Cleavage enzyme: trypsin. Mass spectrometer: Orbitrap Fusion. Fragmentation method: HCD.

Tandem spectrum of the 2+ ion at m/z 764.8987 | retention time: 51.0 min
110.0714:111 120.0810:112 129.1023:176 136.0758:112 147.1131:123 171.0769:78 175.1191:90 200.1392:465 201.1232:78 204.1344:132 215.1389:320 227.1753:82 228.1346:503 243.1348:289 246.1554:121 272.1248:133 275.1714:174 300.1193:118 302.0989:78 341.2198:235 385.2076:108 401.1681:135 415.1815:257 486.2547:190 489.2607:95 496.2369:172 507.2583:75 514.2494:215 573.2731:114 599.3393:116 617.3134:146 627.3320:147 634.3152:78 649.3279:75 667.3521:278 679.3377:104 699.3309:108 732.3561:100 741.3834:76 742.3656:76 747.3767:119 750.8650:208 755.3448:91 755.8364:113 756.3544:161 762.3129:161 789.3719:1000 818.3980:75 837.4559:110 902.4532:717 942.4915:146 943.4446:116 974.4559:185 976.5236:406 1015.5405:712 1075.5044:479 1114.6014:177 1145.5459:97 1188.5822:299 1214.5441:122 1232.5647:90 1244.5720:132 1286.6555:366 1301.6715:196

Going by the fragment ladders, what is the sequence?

The neutral mass is 1527.783 Da for the 2+ precursor at m/z 764.8987.

In the y series, reading runs from the C-terminus and begins at water plus a proton (19.018):
y1 147.1131: +128.0953 = K
y2 204.1344: +57.0213 = G
y3 275.1714: +71.0370 = A
y5 489.2607: +214.0893 = maybe D + V; order not shown
y6 617.3134: +128.0527 = Q
y7 732.3561: +115.0427 = D
y8 789.3719: +57.0158 = G
y9 902.4532: +113.0813 = L/I
y10 1015.5405: +113.0873 = L/I
y11 1114.6014: +99.0609 = V
y13 1286.6555: +172.0541 = maybe D + G; order not shown
Gap between the last y ion and the whole peptide (MH+): 242.13 = maybe E + L/I, or K + N; order not shown

Starting from a proton (1.007), the b series reads from the N-terminus:
b2 243.1348: +242.1275 = maybe E + L/I, or K + N; order not shown
b4 415.1815: +172.0467 = maybe D + G; order not shown
b5 514.2494: +99.0679 = V
b6 627.3320: +113.0826 = L/I

Together the steps give [242.1275][172.0467]VLLGDQ[214.0893]AGK, with each open stretch written as its mass. Mass does not tell L from I, so L stands for either.

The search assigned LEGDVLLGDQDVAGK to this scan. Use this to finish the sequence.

LE accounts for the 242.1275 gap (calc. 242.127).
GD accounts for the 172.0467 gap (calc. 172.048).
DV accounts for the 214.0893 gap (calc. 214.095).
Peptide mass: 1527.778 Da (calculated).

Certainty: 99%
Ions assigned:
ion	m/z
y8+	789.3719
y9+	902.4532
y10+	1015.5405
VAG internal	228.1346
y13+	1286.6555
a2+	215.1389
b2+	243.1348
b4+	415.1815
b5+	514.2494
a5+	486.2547
y11+	1114.6014
y1-H2O+	129.1023
y3+	275.1714
b5-H2O+	496.2369
b6+	627.3320
y6+	617.3134
EGDV internal	401.1681
GDV internal	272.1248
y2+	204.1344
y1+	147.1131
a6+	599.3393
GDVL internal	385.2076
y7+	732.3561
y5+	489.2607
LL internal	227.1753
EGD internal	302.0989